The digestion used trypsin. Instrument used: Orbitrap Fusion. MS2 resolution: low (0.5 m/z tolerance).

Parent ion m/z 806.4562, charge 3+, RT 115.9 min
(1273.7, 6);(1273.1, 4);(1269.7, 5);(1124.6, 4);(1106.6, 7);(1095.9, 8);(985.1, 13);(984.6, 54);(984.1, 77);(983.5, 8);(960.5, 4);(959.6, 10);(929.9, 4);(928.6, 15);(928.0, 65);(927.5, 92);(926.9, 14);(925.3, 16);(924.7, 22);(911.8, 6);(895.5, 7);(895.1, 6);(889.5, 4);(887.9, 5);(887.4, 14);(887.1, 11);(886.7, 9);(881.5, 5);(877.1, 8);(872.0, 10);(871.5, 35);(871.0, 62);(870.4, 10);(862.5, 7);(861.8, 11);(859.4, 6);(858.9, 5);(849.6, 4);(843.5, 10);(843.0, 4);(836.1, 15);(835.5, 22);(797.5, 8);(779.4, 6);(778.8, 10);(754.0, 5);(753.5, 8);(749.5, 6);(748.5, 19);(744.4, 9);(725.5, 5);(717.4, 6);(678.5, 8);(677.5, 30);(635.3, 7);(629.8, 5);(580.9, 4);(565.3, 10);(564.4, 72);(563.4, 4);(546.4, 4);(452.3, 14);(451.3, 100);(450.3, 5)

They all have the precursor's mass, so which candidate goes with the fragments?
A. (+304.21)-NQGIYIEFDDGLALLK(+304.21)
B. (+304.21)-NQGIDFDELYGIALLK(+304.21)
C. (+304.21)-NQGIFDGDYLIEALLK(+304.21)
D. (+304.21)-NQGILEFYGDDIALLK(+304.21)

Answer: D
Series b and y, matched ions: 7 for A, 6 for B, 6 for C and 10 for D.

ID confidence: 99%
Annotated peaks:
y1: 451.3
y1+i: 452.3
y2: 564.4
y2+i: 565.3
b8^2: 635.3
y3: 677.5
y3+i: 678.5
b4: 717.4
y4: 748.5
y4+i: 749.5
b11^2: 778.8
b12^2: 835.5
b13^2: 871.0
b14^2: 927.5
b6: 959.6
b6+i: 960.5
b15^2: 984.1
b7: 1106.6
b8: 1269.7